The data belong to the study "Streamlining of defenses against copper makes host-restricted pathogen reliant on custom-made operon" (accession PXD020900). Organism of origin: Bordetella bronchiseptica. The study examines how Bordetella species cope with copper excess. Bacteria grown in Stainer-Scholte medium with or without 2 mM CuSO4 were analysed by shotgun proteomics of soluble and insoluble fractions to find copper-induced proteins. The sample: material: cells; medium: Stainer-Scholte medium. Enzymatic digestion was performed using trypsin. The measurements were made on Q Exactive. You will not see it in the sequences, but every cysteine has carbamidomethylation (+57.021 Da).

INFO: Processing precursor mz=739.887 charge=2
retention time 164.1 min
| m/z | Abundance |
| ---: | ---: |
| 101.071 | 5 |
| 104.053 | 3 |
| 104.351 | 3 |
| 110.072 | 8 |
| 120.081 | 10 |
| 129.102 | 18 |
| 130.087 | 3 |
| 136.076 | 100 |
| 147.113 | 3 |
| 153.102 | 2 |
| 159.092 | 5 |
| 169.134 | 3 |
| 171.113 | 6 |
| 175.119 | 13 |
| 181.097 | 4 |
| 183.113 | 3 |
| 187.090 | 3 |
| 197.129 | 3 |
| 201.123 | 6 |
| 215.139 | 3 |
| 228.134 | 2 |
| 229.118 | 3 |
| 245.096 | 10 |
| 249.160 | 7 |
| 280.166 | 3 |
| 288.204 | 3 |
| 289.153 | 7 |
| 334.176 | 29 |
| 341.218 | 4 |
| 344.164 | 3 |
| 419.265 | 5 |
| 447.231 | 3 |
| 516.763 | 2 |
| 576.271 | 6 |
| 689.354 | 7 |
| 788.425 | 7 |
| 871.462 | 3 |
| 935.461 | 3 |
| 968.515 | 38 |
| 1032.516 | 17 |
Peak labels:
  175.119 y_1
  447.231 y_4
  576.271 y_5
  689.354 y_6
  788.425 y_7
  935.461 y_8
  1032.516 y_9
  516.763 y_9 2+
  171.113 b_2
  334.176 b_3
  871.462 y_8-CH4SO
  968.515 y_9-CH4SO
  153.102 b_2-H2O
  245.096 internal-PM[Oxidation]
  344.164 internal-PM[Oxidation]V
  101.071 immonium Q
  104.053 immonium M
  136.076 immonium Y
Candidate: LGYIPM[Oxidation]VIEQSGR 99%
Bond coverage: 9 of 12; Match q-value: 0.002; Measured neutral mass: 1477.759 Da